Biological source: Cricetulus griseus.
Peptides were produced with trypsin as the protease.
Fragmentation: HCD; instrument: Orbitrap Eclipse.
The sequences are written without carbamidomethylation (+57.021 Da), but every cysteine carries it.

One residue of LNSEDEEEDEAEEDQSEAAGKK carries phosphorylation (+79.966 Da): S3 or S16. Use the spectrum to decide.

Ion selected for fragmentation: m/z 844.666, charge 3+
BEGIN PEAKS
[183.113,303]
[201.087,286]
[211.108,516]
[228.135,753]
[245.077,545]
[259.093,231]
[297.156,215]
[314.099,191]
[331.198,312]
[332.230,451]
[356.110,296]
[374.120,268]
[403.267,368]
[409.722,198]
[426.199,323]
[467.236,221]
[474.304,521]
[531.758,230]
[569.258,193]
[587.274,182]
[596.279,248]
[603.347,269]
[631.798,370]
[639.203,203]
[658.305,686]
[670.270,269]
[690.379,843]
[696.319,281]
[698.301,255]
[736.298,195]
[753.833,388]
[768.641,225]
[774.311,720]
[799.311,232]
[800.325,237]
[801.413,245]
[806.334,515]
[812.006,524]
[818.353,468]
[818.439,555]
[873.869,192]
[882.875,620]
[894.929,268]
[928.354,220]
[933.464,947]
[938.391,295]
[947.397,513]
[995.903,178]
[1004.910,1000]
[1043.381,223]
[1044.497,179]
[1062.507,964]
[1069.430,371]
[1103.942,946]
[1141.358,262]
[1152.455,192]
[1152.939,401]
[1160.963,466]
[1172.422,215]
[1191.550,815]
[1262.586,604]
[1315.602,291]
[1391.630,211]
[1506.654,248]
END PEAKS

Supporting ion data: y9 at 933.464, y18^2+ at 1004.910 and y10 at 1062.507. Fit: S3, not S16. The site is S3, and the peptide is written LNS(ph)EDEEEDEAEEDQSEAAGKK.

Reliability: firm
Assigned peaks: y18^2+ = 1004.910, y10 = 1062.507, y9 = 933.464, y20-98^2+ = 1103.942, y7 = 690.379, y11 = 1191.550, b2 = 228.135, y16^2+ = 882.875, y12 = 1262.586, y8 = 818.439, ED internal = 245.077, p-98^3+ = 812.006, y5 = 474.304, b2-17 = 211.108, y17^2+ = 947.397, y15^2+ = 818.353, y21-98^2+ = 1160.963, y3 = 332.230, y20^2+ = 1152.939, y14^2+ = 753.833, y19^2+ = 1069.430, y12^2+ = 631.798, y4 = 403.267, b4-98 = 426.199, EDE-18 internal = 356.110, y17-18^2+ = 938.391, EA internal = 201.087, y13^2+ = 696.319, b6-98 = 670.270, y6 = 603.347, EDE internal = 374.120, b9 = 1141.358, y11^2+ = 596.279, y14 = 1506.654, y8-17 = 801.413, b7-98 = 799.311, EE internal = 259.093, y10^2+ = 531.758, b9-98 = 1043.381, y9^2+ = 467.236, b8-98 = 928.354, b3-98 = 297.156, b10-98 = 1172.422, y13 = 1391.630, b5 = 639.203, y8^2+ = 409.722, y16-18^2+ = 873.869, y11-18^2+ = 587.274, y10-18 = 1044.497, y18-18^2+ = 995.903